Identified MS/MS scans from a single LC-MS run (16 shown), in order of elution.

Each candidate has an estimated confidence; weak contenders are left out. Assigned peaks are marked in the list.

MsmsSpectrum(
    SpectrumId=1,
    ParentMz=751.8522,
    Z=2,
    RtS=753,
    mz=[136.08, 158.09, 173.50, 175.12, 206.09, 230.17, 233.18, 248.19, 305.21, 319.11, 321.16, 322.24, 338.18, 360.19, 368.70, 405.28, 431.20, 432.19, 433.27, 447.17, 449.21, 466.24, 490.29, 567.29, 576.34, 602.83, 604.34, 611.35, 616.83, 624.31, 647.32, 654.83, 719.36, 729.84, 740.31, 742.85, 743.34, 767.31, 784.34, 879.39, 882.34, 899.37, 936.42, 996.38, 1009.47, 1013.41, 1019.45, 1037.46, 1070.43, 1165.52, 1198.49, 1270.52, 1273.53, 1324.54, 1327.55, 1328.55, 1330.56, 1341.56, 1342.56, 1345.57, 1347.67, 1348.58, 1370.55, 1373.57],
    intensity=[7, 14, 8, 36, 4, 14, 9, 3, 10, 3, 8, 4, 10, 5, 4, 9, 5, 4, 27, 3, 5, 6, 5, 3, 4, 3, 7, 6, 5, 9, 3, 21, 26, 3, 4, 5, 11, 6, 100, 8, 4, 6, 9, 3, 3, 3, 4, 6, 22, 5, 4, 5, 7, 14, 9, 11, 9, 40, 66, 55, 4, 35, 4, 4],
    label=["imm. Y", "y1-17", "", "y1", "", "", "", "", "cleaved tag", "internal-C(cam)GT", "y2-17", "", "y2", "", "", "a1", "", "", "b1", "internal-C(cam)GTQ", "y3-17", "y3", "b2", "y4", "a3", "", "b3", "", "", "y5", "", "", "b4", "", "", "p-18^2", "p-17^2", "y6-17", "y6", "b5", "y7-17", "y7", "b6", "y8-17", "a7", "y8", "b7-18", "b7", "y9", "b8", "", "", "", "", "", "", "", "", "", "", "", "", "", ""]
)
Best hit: (tmtpro)-QGNDC(cam)GTQYR
Est. probability: 99%
Not ruled out: none found
PTMs: a TMTpro tag on the N-terminus and carbamidomethylation on C5
Calculated mass: 1501.6904 Da

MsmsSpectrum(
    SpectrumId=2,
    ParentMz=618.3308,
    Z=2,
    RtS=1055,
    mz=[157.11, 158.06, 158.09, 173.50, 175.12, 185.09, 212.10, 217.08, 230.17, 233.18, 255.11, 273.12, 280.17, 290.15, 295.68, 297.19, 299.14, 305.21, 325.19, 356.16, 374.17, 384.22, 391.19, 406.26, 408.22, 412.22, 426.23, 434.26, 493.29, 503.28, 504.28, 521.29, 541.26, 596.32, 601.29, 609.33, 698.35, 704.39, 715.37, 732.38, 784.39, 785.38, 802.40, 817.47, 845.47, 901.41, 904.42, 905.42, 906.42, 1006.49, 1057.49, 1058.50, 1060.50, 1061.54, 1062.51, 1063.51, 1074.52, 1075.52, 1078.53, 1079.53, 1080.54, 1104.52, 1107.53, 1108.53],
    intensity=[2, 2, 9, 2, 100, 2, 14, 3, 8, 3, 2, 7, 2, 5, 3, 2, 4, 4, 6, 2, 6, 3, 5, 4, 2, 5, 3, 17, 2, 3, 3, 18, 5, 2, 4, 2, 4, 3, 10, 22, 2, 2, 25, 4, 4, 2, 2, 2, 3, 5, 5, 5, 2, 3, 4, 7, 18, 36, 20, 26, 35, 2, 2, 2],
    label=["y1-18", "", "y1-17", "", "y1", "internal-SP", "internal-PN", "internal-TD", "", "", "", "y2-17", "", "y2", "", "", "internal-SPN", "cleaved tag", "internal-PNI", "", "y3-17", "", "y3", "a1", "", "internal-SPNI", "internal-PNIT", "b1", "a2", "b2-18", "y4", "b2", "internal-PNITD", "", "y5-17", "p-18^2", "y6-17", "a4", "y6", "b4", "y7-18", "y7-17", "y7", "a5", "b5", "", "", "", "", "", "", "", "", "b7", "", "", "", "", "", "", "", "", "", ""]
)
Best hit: (tmtpro)-ESPNITDR
Est. probability: 99%
Not ruled out: none found
PTMs: a TMTpro tag on the N-terminus
Calculated mass: 1234.6478 Da

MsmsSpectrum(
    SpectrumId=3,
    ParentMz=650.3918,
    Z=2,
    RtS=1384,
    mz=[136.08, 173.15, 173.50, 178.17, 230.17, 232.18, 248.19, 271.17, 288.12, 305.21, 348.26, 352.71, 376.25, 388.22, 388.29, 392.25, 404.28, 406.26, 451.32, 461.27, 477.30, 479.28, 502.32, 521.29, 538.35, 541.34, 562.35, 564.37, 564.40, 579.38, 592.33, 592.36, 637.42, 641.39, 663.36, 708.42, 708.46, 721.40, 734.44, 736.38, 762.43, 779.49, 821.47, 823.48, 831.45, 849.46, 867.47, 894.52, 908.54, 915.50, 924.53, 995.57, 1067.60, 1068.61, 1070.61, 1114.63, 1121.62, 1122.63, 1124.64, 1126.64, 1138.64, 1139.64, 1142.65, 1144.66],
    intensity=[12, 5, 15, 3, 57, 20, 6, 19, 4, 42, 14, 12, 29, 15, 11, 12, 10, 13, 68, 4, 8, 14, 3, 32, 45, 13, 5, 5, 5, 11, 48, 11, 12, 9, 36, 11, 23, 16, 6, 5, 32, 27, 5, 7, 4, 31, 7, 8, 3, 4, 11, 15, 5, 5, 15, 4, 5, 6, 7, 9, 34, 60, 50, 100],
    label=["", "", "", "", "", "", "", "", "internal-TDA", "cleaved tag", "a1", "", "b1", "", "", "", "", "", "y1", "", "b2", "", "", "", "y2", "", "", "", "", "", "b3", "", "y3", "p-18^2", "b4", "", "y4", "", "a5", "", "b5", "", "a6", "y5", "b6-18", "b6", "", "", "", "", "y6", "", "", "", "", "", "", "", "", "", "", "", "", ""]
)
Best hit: (tmtpro)-ATDAVSK(tmtpro)
Est. probability: 99%
Not ruled out: none found
PTMs: a TMTpro tag on the N-terminus and a TMTpro tag on K7
Calculated mass: 1298.7691 Da

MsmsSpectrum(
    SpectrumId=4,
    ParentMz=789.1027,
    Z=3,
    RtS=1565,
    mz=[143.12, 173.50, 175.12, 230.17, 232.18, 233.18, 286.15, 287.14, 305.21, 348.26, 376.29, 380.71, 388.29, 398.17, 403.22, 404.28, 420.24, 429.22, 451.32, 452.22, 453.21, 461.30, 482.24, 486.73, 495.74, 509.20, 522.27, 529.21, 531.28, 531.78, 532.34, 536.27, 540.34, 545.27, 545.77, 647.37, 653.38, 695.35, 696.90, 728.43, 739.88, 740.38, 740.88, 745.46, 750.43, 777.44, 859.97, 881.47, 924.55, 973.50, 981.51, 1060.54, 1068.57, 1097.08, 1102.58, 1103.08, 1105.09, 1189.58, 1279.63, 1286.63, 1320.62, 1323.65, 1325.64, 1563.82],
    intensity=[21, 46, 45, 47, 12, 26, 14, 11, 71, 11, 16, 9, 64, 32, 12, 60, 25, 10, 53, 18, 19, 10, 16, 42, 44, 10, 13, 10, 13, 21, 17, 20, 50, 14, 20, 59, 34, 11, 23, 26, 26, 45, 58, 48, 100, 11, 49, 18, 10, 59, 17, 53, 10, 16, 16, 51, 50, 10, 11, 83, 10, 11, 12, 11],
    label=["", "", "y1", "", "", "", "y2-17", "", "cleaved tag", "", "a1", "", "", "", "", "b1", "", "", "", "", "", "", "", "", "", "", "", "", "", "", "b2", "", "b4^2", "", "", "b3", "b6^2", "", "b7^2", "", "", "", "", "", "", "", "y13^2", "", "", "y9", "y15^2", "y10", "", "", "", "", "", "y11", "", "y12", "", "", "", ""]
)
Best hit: (tmtpro)-VQDK(tmtpro)PESPSGSTQIQR
Est. probability: 99%
Not ruled out: none found
PTMs: a TMTpro tag on the N-terminus and a TMTpro tag on K4
Calculated mass: 2364.2894 Da

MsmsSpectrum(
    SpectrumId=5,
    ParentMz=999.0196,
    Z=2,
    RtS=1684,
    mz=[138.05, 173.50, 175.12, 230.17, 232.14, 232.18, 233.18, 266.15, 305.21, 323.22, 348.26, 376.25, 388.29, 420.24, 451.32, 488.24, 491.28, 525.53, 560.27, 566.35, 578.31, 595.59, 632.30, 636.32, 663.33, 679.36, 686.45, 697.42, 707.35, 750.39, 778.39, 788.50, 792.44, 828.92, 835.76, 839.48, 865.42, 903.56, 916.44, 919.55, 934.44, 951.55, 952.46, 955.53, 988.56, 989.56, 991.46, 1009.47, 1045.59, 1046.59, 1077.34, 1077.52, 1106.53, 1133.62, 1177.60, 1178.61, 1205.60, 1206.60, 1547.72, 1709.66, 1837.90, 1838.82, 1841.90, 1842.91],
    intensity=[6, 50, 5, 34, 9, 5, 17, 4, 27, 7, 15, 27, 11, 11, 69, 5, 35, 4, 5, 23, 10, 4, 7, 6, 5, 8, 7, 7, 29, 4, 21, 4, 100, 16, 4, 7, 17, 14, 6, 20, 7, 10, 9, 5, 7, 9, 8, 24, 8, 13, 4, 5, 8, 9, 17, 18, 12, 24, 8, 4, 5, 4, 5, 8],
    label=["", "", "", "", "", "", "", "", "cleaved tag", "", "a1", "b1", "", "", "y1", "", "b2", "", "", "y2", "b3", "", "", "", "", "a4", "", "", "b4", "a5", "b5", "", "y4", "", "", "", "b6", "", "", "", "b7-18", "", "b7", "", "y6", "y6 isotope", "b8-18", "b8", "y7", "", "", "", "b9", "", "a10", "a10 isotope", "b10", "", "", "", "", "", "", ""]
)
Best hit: (tmtpro)-ADSEASSGPVPEDK(tmtpro)
Est. probability: 99%
Not ruled out: none found
PTMs: a TMTpro tag on the N-terminus and a TMTpro tag on K14
Calculated mass: 1996.0246 Da

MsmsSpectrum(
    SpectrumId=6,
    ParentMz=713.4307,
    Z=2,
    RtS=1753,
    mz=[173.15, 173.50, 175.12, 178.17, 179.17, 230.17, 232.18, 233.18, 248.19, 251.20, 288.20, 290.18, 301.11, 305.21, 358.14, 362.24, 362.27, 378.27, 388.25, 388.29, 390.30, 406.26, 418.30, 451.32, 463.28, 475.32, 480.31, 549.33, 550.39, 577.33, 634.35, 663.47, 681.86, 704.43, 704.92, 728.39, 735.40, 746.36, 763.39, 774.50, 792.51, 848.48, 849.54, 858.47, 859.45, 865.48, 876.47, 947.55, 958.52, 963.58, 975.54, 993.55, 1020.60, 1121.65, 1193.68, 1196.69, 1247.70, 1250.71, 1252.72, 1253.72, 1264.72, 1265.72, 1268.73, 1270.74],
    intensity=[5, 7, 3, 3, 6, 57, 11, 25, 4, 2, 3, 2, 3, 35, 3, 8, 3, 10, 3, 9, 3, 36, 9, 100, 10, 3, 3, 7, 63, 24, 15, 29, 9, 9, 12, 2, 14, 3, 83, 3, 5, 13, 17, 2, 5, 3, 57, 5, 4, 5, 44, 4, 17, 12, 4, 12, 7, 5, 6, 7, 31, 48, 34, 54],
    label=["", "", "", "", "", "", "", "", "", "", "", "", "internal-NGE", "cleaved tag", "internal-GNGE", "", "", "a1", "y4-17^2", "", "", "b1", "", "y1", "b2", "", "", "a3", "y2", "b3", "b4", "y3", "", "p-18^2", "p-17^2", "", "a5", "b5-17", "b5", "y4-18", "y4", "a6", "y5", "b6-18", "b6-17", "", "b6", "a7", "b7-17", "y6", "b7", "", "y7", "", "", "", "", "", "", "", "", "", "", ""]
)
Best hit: (tmtpro)-TGNGEIVK(tmtpro)
Est. probability: 99%
Not ruled out: none found
PTMs: a TMTpro tag on the N-terminus and a TMTpro tag on K8
Calculated mass: 1424.8484 Da

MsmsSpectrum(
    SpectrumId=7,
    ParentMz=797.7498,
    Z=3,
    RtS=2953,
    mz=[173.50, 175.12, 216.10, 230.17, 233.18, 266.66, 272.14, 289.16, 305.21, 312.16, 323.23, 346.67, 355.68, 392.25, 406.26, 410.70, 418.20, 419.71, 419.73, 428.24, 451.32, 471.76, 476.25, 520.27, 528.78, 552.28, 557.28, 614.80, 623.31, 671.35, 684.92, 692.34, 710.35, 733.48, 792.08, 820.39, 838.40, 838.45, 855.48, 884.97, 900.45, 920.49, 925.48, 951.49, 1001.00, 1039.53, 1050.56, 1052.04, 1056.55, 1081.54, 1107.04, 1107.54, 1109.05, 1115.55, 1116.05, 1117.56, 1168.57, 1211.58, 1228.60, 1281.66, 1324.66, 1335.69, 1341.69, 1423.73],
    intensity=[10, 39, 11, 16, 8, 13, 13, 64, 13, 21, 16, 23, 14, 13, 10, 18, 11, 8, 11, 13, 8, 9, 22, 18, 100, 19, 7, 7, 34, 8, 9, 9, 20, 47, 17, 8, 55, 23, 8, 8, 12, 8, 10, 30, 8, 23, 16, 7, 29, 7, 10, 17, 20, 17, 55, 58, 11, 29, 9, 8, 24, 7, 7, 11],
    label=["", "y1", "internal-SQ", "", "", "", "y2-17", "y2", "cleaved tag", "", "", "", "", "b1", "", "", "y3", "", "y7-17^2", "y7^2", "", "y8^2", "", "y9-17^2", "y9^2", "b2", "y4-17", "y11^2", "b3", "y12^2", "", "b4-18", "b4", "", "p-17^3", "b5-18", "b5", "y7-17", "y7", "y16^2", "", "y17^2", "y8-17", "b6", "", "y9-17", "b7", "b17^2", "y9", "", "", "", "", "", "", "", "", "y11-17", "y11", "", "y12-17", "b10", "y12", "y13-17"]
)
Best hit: (tmtpro)-SC(cam)ASQLVLGDNSPALRENR
Est. probability: 99%
Not ruled out: none found
PTMs: a TMTpro tag on the N-terminus and carbamidomethylation on C2
Calculated mass: 2390.2297 Da

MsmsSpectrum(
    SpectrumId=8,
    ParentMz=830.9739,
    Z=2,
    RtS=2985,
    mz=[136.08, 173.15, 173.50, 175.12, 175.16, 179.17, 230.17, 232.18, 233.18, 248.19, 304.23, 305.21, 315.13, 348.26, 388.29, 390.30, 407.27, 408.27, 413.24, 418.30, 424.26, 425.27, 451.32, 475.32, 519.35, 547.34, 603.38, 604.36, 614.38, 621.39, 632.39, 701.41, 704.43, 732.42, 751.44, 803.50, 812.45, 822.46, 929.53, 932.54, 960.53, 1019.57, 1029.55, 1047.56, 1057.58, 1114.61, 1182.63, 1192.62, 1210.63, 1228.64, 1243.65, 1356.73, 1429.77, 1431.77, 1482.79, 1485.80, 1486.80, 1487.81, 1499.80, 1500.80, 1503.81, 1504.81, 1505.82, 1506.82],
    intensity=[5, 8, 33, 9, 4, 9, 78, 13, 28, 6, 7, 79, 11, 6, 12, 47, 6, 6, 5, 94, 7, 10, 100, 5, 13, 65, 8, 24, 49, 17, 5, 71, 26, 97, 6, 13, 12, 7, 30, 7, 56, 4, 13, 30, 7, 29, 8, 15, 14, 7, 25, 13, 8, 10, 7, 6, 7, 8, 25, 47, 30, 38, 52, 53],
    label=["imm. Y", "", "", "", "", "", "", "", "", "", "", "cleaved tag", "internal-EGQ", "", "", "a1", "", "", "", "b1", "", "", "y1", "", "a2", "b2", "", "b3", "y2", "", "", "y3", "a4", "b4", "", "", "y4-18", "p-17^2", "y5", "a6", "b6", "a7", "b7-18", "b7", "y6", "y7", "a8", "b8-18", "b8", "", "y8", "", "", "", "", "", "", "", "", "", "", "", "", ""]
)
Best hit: (tmtpro)-LEGQVESYK(tmtpro)
Est. probability: 99%
Not ruled out: none found
PTMs: a TMTpro tag on the N-terminus and a TMTpro tag on K9
Calculated mass: 1659.9329 Da

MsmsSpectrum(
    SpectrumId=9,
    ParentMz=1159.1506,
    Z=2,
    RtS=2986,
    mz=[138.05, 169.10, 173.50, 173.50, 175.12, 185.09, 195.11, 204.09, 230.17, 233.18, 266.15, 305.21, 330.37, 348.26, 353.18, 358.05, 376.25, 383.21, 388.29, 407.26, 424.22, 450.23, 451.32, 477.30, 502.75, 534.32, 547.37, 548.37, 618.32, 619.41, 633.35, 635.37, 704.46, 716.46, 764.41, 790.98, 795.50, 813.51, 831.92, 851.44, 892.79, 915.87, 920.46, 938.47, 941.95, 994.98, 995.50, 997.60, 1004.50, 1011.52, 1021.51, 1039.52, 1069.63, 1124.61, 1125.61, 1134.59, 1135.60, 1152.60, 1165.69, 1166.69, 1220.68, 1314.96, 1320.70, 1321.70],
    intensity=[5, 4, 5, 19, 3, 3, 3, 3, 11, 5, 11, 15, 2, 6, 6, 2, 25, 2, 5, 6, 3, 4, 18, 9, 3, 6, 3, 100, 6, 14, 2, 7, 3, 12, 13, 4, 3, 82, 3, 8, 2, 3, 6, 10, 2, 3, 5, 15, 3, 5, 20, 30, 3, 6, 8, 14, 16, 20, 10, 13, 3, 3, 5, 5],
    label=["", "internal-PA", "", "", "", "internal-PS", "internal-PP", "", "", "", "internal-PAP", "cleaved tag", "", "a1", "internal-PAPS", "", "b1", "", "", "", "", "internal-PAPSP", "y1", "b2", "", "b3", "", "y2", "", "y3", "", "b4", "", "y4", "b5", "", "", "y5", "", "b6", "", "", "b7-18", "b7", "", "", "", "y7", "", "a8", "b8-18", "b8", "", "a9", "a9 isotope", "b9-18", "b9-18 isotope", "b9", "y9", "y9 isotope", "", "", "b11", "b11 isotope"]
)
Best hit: (tmtpro)-ATGTESSTIPAPSPPAPK(tmtpro)
Est. probability: 99%
Not ruled out: none found
PTMs: a TMTpro tag on the N-terminus and a TMTpro tag on K18
Calculated mass: 2316.2822 Da

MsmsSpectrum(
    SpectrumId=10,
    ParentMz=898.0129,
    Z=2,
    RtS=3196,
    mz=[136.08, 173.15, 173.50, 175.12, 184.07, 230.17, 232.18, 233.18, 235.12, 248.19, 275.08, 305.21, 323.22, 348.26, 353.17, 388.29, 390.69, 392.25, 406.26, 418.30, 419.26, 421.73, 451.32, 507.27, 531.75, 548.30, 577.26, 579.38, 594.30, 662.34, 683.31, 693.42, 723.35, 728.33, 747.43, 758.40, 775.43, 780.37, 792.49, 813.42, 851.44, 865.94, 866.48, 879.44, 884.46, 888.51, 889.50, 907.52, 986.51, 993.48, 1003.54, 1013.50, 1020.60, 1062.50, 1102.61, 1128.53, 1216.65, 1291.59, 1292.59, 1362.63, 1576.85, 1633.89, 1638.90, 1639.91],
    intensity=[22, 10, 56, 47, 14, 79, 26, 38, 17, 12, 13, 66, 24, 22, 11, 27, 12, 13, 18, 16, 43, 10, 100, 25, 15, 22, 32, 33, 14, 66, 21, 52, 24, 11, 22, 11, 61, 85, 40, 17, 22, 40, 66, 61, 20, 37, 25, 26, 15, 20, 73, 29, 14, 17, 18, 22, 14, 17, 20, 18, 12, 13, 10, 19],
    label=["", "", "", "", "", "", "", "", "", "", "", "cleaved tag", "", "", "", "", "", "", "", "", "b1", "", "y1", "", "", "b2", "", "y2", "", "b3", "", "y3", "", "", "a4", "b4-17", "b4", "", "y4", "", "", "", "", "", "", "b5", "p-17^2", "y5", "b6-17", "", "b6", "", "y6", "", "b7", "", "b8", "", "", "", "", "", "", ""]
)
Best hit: (tmtpro)-NENLLDVNQK(tmtpro)
Est. probability: 99%
Not ruled out: none found
PTMs: a TMTpro tag on the N-terminus and a TMTpro tag on K10
Calculated mass: 1794.0133 Da

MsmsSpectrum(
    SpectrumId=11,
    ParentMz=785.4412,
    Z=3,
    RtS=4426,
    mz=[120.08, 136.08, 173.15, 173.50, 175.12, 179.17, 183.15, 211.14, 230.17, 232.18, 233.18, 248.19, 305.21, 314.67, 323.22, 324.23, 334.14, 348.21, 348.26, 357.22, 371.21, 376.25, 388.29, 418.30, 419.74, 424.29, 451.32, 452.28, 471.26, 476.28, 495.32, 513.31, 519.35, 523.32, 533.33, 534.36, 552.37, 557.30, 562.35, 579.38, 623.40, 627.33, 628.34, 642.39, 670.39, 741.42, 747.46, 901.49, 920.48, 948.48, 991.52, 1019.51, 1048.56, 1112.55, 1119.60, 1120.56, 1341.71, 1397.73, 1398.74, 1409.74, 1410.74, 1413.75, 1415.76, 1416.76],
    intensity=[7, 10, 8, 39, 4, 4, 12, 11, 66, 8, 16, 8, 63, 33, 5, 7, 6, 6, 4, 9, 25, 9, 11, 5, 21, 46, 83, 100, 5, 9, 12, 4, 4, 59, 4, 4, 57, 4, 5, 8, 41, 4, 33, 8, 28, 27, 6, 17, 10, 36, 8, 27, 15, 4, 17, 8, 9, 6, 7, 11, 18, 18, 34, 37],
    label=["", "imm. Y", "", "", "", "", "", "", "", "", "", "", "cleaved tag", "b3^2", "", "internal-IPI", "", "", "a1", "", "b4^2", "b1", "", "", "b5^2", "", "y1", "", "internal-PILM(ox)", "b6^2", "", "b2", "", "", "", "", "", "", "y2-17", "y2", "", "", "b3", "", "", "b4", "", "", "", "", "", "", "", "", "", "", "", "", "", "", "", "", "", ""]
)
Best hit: (tmtpro)-AHDIPILM(ox)VTSGGYQK(tmtpro)
Est. probability: 98%
Not ruled out: none found
PTMs: a TMTpro tag on the N-terminus, oxidation on M8 and a TMTpro tag on K16
Calculated mass: 2353.2961 Da

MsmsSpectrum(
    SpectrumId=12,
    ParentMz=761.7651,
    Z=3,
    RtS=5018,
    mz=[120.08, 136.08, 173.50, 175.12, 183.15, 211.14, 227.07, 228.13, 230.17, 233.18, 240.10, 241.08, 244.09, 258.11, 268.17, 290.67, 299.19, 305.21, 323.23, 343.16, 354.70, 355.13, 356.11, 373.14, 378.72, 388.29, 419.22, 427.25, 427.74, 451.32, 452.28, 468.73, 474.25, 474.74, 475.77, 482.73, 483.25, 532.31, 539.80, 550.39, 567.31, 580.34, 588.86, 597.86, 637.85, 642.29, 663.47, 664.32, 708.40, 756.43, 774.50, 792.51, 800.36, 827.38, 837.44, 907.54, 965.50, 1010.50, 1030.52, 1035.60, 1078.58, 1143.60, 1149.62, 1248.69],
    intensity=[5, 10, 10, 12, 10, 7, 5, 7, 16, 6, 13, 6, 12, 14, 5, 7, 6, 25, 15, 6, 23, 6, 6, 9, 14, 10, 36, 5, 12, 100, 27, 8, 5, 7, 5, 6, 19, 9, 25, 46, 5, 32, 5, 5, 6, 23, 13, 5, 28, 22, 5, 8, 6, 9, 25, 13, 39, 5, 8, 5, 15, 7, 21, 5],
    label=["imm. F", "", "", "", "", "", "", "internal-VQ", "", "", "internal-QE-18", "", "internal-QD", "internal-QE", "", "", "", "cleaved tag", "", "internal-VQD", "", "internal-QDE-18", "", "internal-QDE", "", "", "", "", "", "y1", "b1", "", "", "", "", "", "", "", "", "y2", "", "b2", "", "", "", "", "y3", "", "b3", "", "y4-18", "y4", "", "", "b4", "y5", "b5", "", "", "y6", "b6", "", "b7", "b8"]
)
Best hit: (tmtpro)-FQQEQLAVQDELVK(tmtpro)
Est. probability: 99%
Not ruled out: none found
PTMs: a TMTpro tag on the N-terminus and a TMTpro tag on K14
Calculated mass: 2282.2767 Da

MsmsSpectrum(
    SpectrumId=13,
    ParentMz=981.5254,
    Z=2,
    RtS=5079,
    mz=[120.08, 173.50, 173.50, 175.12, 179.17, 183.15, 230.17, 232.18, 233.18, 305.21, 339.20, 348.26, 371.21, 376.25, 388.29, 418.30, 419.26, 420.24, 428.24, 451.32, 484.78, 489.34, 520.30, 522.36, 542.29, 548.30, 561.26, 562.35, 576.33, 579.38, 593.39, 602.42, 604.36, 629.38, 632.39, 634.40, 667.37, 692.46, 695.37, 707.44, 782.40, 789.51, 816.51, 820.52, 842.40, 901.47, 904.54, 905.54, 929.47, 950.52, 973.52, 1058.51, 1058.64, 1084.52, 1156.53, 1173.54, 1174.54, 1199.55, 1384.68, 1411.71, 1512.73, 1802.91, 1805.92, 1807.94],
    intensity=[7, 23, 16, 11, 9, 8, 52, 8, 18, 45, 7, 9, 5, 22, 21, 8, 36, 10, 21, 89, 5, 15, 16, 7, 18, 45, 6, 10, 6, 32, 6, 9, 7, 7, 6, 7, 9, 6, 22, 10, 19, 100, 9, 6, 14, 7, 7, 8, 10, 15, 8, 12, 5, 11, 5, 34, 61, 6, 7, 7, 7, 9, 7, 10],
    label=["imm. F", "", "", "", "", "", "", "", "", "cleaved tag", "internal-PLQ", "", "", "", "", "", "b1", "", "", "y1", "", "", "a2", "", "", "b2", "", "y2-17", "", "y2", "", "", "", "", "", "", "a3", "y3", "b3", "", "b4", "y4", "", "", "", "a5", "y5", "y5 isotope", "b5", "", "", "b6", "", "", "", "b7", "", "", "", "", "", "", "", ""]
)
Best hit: (tmtpro)-NEFSFEDPLQK(tmtpro)
Est. probability: 99%
Not ruled out: none found
PTMs: a TMTpro tag on the N-terminus and a TMTpro tag on K11
Calculated mass: 1961.0391 Da

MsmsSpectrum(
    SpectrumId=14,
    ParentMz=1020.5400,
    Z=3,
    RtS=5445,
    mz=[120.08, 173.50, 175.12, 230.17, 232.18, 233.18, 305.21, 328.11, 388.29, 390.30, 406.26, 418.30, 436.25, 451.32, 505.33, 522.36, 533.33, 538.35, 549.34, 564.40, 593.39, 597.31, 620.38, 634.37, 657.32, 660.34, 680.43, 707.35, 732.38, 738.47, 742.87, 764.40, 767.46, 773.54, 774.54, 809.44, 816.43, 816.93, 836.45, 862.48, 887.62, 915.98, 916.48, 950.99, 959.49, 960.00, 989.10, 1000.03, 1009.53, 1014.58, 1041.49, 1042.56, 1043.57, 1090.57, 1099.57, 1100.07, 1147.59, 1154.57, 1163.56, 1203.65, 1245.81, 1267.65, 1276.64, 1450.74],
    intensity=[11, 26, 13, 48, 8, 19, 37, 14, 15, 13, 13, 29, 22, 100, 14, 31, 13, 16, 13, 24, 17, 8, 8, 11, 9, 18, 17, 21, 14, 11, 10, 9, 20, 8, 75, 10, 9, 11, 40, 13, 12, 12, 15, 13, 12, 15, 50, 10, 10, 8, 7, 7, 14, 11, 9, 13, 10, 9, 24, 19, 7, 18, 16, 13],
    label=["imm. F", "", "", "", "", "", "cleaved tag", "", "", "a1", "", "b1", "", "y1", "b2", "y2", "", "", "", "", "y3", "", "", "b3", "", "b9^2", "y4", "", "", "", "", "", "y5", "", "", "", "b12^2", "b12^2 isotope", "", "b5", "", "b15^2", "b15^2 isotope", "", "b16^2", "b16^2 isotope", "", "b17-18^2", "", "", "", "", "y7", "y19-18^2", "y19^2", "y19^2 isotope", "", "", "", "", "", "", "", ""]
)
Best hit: (tmtpro)-LSELDDRADALQAGASVFESSAAK(tmtpro)
Est. probability: 99%
Not ruled out: none found
PTMs: a TMTpro tag on the N-terminus and a TMTpro tag on K24
Calculated mass: 3058.6068 Da

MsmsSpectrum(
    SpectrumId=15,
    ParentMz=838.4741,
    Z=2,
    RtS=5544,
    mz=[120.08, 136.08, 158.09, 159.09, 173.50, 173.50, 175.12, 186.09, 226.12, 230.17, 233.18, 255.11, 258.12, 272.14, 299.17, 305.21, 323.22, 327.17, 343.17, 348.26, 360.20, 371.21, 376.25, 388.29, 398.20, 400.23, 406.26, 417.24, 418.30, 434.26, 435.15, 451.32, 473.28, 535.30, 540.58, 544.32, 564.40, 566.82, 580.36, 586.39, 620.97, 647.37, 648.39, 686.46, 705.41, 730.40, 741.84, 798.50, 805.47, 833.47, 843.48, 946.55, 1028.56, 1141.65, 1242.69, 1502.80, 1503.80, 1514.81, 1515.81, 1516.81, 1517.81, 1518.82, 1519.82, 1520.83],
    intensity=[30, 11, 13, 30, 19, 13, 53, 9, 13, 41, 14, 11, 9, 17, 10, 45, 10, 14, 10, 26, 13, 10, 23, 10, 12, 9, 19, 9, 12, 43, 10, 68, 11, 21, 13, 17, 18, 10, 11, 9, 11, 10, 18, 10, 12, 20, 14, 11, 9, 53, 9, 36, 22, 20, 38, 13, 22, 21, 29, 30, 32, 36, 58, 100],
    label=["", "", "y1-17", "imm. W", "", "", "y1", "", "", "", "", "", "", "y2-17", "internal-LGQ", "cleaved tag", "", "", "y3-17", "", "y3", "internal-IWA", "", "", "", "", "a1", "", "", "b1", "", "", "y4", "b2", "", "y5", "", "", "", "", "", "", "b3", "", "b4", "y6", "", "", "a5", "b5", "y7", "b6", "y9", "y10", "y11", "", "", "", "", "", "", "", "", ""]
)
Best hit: (tmtpro)-ETLGQIWALANR
Est. probability: 99%
Not ruled out: none found
PTMs: a TMTpro tag on the N-terminus
Calculated mass: 1674.9378 Da

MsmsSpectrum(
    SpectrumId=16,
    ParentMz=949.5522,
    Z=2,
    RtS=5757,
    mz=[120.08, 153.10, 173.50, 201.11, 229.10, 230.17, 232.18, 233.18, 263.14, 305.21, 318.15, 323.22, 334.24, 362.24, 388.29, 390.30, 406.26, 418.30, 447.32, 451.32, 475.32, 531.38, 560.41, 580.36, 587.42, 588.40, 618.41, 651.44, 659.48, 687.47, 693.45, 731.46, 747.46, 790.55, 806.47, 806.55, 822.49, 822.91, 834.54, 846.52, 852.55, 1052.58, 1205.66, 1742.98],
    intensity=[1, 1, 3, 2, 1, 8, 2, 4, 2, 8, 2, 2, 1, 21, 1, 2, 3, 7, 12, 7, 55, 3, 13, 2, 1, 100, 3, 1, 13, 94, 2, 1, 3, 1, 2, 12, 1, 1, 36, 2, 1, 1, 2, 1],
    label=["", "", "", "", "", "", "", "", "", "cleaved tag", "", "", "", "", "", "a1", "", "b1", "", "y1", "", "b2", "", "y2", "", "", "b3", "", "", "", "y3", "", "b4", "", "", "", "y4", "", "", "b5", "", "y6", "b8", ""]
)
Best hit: (tmtpro)-LLSEVTEELEK(tmtpro)
Est. probability: 90%
Not ruled out: none found
PTMs: a TMTpro tag on the N-terminus and a TMTpro tag on K11
Calculated mass: 1897.0905 Da

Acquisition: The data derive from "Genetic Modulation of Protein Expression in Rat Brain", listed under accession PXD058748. The sample derives from Rattus norvegicus. Whole brain lysed in urea, Lys-C and trypsin digestion, 11-plex or 16-plex TMT labelling, offline basic reversed-phase fractionation, acidic LC-MS/MS on Orbitrap Fusion. Sample conditions: material: whole brain. Proteins were subjected to digestion with trypsin. Note that the data were acquired on Orbitrap Fusion with HCD fragmentation.